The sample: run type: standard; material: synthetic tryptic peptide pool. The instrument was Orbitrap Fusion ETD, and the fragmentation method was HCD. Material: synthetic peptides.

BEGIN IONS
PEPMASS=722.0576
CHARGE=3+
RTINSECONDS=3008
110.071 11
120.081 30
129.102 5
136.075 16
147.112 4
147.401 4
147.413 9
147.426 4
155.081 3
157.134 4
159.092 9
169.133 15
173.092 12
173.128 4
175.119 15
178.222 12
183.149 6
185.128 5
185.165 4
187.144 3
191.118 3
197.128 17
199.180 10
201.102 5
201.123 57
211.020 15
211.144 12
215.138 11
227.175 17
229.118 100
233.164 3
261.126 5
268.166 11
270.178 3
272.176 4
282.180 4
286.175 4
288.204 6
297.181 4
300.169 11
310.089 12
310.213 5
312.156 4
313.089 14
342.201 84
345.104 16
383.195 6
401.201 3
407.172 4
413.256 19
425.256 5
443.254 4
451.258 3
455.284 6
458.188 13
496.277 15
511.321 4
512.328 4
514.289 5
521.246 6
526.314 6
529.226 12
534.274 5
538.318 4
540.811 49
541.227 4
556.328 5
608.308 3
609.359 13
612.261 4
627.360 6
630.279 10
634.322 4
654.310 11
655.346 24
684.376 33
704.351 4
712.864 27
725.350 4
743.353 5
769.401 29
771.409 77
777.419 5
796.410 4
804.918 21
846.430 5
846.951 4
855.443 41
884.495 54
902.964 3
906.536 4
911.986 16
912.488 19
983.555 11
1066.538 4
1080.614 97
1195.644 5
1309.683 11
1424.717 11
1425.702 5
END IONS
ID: DLLLTALDGGDPVLSGTTHIR
Confidence in the match: confident
Alternative assignments: none
Mods: none
Molecular formula: C94H158N26O32
Calculated mass: 2163.1535 Da
Error: -1.2 ppm
Intensity explained: 73%
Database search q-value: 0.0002
Peak annotations: imm(H) (110.071), TA-H2O internal (155.081), AL-CO internal (157.134), PV-CO internal (169.133), TA internal (173.092), y1 (175.119), AL internal (185.128), LT-CO internal (187.144), PV internal (197.128), LL-CO internal (199.180), a2 (201.123), LT internal (215.138), LL internal (227.175), b2 (229.118), LTA-H2O internal (268.166), LTA internal (286.175), y2 (288.204), PVL internal (310.213), DPV internal (312.156), b3 (342.201), DGGD internal (345.104), TALD internal (401.201), y3 (425.256), b4 (455.284), y4 (526.314), b5-H2O (538.318), y10++ (540.811), b5 (556.328), b6-H2O (609.359), y13++ (655.346), y6 (684.376), y14-NH3++ (704.351), y14++ (712.864), y15++ (769.401), y7 (771.409), y16-NH3++ (796.410), y16++ (804.918), y17-H2O++ (846.430), y17++ (855.443), y8 (884.495), y18++ (911.986), y18++ iso1 (912.488), y9 (983.555), b11-H2O (1066.538), y10 (1080.614), y11 (1195.644), y13 (1309.683), y14 (1424.717), y14 iso1 (1425.702)